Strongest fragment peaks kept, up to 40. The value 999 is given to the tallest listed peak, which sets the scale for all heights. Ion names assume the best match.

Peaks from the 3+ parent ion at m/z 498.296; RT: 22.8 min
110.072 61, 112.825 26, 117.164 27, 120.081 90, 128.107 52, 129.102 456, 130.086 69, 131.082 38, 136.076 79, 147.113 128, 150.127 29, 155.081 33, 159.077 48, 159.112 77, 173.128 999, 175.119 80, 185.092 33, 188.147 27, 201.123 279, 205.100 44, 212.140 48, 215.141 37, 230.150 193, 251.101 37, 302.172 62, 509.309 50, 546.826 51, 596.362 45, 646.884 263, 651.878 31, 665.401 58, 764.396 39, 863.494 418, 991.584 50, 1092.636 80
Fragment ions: a2 at 173.128, y1-H2O at 129.102, y8 at 863.494, b2 at 201.123, y12²⁺ at 646.884, int. TK at 230.150, y1 at 147.113, F immonium at 120.081, y10 at 1092.636, y1-NH3 at 130.086, b3 at 302.172, y6 at 665.401, y10²⁺ at 546.826, y9 at 991.584, y4 at 509.309, int. TG at 159.077, int. TK-H2O at 212.140, y11²⁺ at 596.362, int. TG-CO at 131.082
Rank 1: TVTVTKPTGVSFKK [0.99]
PTMs: none | Chemical formula: C68H117N17O20 | Calculated monoisotopic mass: 1491.8661 Da | Share of listed intensity explained: 83% | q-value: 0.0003 | From protein: CCR4-NOT transcription complex subunit 1 (Cnot1, Q6ZQ08) | Residues whose order the peaks leave open: T1-V2, P7-T8, G9-V10, S11-K13

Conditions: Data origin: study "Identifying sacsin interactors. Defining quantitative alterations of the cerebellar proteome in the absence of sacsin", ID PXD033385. The study covers Homo sapiens and Mus musculus. Recorded for this sample: strain: C57BL/6; material: cerebellum; genotype: Sacs knockout; extract: whole tissue lysate (8 M urea); method: Orbitrap Exploris 480. The digestion used trypsin. The fragments were produced by HCD.